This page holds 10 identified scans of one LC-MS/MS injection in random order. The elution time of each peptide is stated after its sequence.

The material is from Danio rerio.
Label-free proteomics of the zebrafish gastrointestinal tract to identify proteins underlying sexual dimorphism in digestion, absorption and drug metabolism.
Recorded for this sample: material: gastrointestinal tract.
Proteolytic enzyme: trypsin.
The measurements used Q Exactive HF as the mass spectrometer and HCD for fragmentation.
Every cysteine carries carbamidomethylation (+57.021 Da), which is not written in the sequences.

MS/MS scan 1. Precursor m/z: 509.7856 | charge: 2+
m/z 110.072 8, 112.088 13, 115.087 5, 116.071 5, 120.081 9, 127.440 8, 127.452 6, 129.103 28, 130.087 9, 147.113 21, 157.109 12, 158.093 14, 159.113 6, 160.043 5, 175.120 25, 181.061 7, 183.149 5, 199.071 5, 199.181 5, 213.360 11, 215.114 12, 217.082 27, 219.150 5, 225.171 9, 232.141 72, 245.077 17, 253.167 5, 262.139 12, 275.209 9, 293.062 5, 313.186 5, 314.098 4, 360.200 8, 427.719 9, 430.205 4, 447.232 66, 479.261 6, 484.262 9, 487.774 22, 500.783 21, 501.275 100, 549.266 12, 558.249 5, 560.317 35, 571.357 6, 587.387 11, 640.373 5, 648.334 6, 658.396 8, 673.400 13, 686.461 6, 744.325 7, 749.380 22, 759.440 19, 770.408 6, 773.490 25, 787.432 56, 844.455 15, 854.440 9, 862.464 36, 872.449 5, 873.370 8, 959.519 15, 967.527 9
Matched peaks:
175.120: y(1) +R
232.141: y(2) +G
549.266: y(5) +TSE
648.334: y(6) +V
749.380: y(7) +T
862.464: y(8) +L
571.357: b(5)
658.396: b(6) +S
787.432: b(7) +E
844.455: b(8) +G
157.109: y(1)-H2O
158.093: y(1)-NH3
215.114: y(2)-NH3
430.205: y(4)-H2O
253.167: b(2)-NH3
640.373: b(6)-H2O
770.408: b(7)-NH3
759.440: a(7)
500.783: precursor-H2O++
501.275: precursor-NH3++
199.071: SE-H2O internal
217.082: SE internal
112.088: immonium R-NH3
Best hit: RLTVTSEGR
Confidence: 99%
Further peaks fit a co-eluting peptide: KKHETTELISANR/3 at m/z 509.61, with y(3) 360.200, y(4) 447.232, y(5) 560.317, y(6) 673.400, b(7) 854.440, b(8) 967.527
Recorded at 8.4 min

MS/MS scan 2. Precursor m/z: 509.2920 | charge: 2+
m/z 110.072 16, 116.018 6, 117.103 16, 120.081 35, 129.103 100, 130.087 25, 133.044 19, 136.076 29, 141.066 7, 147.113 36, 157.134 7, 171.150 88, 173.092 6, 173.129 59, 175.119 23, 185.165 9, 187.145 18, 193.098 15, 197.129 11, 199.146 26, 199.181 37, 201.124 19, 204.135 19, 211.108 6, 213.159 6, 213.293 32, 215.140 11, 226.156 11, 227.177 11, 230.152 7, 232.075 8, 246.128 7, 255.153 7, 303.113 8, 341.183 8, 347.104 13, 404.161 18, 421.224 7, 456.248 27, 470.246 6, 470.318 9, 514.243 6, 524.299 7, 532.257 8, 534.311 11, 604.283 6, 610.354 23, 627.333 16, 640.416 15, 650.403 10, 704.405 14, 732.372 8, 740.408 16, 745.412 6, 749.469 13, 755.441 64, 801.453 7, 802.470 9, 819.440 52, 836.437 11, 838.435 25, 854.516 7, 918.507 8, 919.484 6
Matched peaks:
175.119: y(1) +R
421.224: y(3) +VM[Oxidation]
534.311: y(4) +L
704.405: y(6) +GL
819.440: y(7) +D
918.507: y(8) +V
199.146: b(2) +VV
640.416: y(6)-CH4SO
755.441: y(7)-CH4SO
854.516: y(8)-CH4SO
171.150: a(2)
Best hit: VVDGLLVM[Oxidation]R
Confidence: 99%
Recorded at 33.5 min

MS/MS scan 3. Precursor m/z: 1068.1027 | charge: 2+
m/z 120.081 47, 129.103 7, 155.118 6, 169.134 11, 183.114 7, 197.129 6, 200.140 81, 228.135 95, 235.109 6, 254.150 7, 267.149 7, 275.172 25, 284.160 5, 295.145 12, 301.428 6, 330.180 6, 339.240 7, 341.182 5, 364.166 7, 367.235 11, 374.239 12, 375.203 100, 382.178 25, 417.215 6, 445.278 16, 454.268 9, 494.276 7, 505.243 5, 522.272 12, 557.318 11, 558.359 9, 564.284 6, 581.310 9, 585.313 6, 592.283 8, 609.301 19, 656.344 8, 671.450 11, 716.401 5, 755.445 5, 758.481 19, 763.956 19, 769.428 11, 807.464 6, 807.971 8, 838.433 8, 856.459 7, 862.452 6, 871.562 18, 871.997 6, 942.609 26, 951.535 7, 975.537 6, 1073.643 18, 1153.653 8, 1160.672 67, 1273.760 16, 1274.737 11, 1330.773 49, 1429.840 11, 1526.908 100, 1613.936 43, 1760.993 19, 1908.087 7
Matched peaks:
275.172: y(3) +GAK
374.239: y(4) +V
445.278: y(5) +A
558.359: y(6) +L
671.450: y(7) +L
758.481: y(8) +S
871.562: y(9) +L
942.609: y(10) +A
1073.643: y(11) +M
1160.672: y(12) +S
1273.760: y(13) +I
1330.773: y(14) +G
1429.840: y(15) +V
1526.908: y(16) +P
763.956: y(16)++
1613.936: y(17) +S
807.464: y(17)++
1760.993: y(18) +F
1908.087: y(19) +F
228.135: b(2) +NI
375.203: b(3) +F
522.272: b(4) +F
609.301: b(5) +S
862.452: b(8) +PVG
975.537: b(9) +I
129.103: y(1)-H2O
755.445: y(16)-NH3++
871.997: y(18)-H2O++
505.243: b(4)-NH3
592.283: b(5)-NH3
200.140: a(2)
494.276: a(4)
581.310: a(5)
169.134: PV-CO internal
197.129: PV internal
235.109: FS internal
254.150: PVG internal
267.149: FF-CO internal
284.160: SPV internal
295.145: FF internal
341.182: SPVG internal
364.166: FFS-H2O internal
367.235: PVGI internal
382.178: FFS internal
454.268: PVGIS internal
120.081: immonium F
807.971: y(17)++ isotope
Best hit: NIFFSPVGISMALSLLAVGAK
Confidence: 99%
Recorded at 77.2 min

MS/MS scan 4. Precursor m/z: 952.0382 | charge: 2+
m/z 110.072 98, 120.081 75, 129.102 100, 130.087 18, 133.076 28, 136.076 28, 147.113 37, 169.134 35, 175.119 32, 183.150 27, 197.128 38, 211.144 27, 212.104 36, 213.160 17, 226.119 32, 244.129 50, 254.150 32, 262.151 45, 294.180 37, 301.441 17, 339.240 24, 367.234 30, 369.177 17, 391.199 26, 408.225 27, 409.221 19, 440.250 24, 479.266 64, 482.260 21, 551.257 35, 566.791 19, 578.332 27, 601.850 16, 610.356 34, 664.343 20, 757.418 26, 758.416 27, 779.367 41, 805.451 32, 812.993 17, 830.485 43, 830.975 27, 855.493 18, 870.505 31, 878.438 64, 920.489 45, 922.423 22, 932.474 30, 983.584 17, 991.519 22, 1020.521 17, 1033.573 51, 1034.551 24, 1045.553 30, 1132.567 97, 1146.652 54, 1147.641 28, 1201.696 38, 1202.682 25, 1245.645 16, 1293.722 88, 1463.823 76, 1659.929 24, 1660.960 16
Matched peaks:
147.113: y(1) +K
294.180: y(2) +F
408.225: y(3) +N
479.266: y(4) +A
578.332: y(5) +V
805.451: y(7) +NI
920.489: y(8) +D
1033.573: y(9) +L
1146.652: y(10) +L
1293.722: y(11) +F
1463.823: y(13) +GL
1659.929: y(15) +PV
830.485: y(15)++
244.129: b(2) +KD
440.250: b(4) +PV
610.356: b(6) +GL
757.418: b(7) +F
870.505: b(8) +L
983.584: b(9) +L
129.102: y(1)-H2O
130.087: y(1)-NH3
391.199: y(3)-NH3
226.119: b(2)-H2O
169.134: PV-CO internal
197.128: PV internal
213.160: IV internal
254.150: PVG internal
367.234: PVGL internal
369.177: DPVG internal
120.081: immonium F
Best hit: KDPVGLFLLDNIVANFK
Confidence: 99%
Recorded at 76.6 min

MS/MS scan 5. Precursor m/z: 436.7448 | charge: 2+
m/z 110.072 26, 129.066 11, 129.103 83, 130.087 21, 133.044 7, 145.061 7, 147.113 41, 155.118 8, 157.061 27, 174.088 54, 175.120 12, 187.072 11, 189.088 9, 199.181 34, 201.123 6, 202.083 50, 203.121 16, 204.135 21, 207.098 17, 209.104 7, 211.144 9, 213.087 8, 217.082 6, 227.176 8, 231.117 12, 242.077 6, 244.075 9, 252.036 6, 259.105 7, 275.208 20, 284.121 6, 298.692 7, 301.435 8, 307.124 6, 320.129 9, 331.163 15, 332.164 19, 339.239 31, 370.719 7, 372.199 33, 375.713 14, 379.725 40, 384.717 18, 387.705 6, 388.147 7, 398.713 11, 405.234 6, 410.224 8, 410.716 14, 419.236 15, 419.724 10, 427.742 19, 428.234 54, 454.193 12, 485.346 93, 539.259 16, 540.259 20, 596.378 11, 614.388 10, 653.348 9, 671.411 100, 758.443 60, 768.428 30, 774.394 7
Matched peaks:
147.113: y(1) +K
275.208: y(2) +K
485.346: y(4) +PL
614.388: y(5) +E
671.411: y(6) +G
758.443: y(7) +S
379.725: y(7)++
202.083: b(2) +NS
259.105: b(3) +G
388.147: b(4) +E
129.103: y(1)-H2O
130.087: y(1)-NH3
596.378: y(5)-H2O
298.692: y(5)-H2O++
370.719: y(7)-H2O++
242.077: b(3)-NH3
174.088: a(2)
427.742: precursor-H2O++
428.234: precursor-NH3++
145.061: SG internal
187.072: GE internal
211.144: PL internal
339.239: PLK internal
Best hit: NSGEPLKK
Confidence: 99%
Recorded at 5.5 min

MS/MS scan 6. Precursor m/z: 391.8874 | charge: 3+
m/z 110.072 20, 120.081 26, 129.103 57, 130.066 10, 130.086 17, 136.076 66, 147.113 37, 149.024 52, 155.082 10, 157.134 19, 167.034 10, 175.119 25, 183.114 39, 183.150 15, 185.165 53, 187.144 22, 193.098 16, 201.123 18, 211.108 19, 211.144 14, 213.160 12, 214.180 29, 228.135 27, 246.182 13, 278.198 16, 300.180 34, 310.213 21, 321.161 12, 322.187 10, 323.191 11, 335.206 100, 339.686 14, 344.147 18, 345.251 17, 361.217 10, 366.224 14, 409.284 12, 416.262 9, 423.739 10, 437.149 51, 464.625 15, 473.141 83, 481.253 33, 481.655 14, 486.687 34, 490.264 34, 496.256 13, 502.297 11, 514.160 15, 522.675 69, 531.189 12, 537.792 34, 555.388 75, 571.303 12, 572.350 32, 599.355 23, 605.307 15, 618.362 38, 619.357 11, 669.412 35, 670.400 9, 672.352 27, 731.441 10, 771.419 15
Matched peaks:
175.119: y(1) +R
361.217: y(3) +SV
490.264: y(4) +E
618.362: y(5) +K
731.441: y(6) +I
366.224: y(6)++
423.739: y(7)++ +D
481.253: y(8)++ +D
537.792: y(9)++ +L
213.160: b(2) +VL
185.165: a(2)
Best hit: VLDDIKESVR
Confidence: 99%
Recorded at 19.3 min

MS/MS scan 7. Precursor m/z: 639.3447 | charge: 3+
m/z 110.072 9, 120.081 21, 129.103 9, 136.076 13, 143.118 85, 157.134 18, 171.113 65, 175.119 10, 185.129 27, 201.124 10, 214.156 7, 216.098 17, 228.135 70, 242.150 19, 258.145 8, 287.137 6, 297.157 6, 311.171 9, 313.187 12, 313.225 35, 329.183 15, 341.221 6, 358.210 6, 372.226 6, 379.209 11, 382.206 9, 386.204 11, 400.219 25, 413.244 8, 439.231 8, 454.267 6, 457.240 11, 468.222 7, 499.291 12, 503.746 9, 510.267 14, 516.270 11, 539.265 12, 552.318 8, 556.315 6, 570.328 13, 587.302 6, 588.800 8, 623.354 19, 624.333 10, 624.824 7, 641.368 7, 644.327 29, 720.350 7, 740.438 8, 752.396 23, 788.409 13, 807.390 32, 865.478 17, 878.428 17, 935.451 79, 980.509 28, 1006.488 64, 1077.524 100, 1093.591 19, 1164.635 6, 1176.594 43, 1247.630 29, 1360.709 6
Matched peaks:
175.119: y(1) +R
379.209: y(3) +GF
516.270: y(4) +H
587.302: y(5) +A
644.327: y(6) +G
807.390: y(7) +Y
878.428: y(8) +A
935.451: y(9) +G
1006.488: y(10) +A
503.746: y(10)++
1077.524: y(11) +A
539.265: y(11)++
1176.594: y(12) +V
588.800: y(12)++
1247.630: y(13) +A
1360.709: y(14) +L
788.409: y(17)++ +SGA
171.113: b(2) +VA
228.135: b(3) +G
341.221: b(4) +I
556.315: b(7) +SGA
740.438: b(9) +LA
143.118: a(2)
313.225: a(4)
157.134: AL-CO internal
185.129: AL internal
201.124: IS internal
216.098: SGA internal
242.150: AGI internal
258.145: GIS internal
313.187: GALA internal
329.183: AGIS internal
110.072: immonium H
120.081: immonium F
136.076: immonium Y
Best hit: VAGISGALAVAAGAYGAHGFR
Confidence: 99%
Recorded at 70.9 min

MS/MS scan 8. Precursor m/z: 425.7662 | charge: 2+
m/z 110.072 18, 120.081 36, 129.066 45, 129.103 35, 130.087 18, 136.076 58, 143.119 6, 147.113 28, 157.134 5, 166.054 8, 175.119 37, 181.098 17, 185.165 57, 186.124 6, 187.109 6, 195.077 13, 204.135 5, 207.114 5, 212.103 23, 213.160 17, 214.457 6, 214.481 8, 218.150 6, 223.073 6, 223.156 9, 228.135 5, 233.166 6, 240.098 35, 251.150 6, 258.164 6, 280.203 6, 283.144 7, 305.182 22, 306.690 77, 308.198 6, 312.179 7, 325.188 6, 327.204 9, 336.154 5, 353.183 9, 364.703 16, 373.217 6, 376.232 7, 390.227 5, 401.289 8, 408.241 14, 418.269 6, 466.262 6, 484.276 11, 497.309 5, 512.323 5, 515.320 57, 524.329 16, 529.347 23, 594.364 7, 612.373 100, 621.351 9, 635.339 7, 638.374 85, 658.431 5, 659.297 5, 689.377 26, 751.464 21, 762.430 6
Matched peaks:
175.119: y(1) +R
312.179: y(2) +H
524.329: y(4) +VL
638.374: y(5) +N
751.464: y(6) +L
376.232: y(6)++
213.160: b(2) +VL
327.204: b(3) +N
408.241: y(3)-NH3
621.351: y(5)-NH3
185.165: a(2)
110.072: immonium H
Best hit: VLNVLHR
Confidence: 90%
Recorded at 15.1 min

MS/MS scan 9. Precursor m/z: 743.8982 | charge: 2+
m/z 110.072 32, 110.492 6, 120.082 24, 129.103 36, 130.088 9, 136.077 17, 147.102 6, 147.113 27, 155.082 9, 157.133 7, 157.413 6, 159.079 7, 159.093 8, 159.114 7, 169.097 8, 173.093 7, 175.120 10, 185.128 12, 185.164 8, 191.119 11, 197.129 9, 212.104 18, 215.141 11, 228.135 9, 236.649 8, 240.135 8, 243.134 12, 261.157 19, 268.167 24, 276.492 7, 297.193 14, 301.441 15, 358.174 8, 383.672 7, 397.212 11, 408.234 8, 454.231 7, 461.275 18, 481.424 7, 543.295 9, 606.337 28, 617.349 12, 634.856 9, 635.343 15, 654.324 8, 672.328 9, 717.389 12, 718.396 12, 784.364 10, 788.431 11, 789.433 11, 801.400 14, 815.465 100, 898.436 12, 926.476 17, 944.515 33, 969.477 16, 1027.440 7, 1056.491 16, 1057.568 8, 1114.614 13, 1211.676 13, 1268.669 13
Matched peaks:
147.113: y(1) +K
261.157: y(2) +N
461.275: y(4) +TV
617.349: y(6) +GV
718.396: y(7) +T
815.465: y(8) +P
408.234: y(8)++
944.515: y(9) +E
1057.568: y(10) +L
1114.614: y(11) +G
1211.676: y(12) +P
606.337: y(12)++
1268.669: y(13) +G
634.856: y(13)++
543.295: b(6)
672.328: b(7) +E
129.103: y(1)-H2O
130.088: y(1)-NH3
926.476: y(9)-H2O
654.324: b(7)-H2O
191.119: a(2)
155.082: GP internal
159.079: TG internal
212.104: GPG internal
215.141: LE-CO internal
243.134: LE internal
268.167: PGL internal
397.212: PGLE internal
120.082: immonium F
Best hit: AFGPGLEPTGVTVNK
Confidence: 99%
Recorded at 45.3 min

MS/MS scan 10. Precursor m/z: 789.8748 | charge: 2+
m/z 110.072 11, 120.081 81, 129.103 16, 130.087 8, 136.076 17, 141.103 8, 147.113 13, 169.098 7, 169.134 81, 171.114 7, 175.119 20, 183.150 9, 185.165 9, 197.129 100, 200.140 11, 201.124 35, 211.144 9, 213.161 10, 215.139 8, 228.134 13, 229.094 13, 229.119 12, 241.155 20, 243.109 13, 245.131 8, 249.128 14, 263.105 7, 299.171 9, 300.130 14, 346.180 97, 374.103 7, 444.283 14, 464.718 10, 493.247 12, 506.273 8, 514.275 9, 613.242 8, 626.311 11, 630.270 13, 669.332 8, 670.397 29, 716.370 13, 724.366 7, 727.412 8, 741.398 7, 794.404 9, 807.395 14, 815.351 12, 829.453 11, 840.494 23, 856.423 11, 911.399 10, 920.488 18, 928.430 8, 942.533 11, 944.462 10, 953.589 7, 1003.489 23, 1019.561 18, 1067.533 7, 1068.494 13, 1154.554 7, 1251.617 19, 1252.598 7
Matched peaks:
249.128: y(2) +VM
346.180: y(3) +P
493.247: y(4) +F
229.094: b(2) +NN
300.130: b(3) +A
630.270: b(6) +CGI
815.351: b(8) +AN
928.430: b(9) +L
613.242: b(6)-NH3
911.399: b(9)-NH3
1068.494: b(11)-H2O
299.171: IAN internal
120.081: immonium F
Best hit: NNACGIANLASFPVM
Confidence: 99%
Recorded at 73.2 min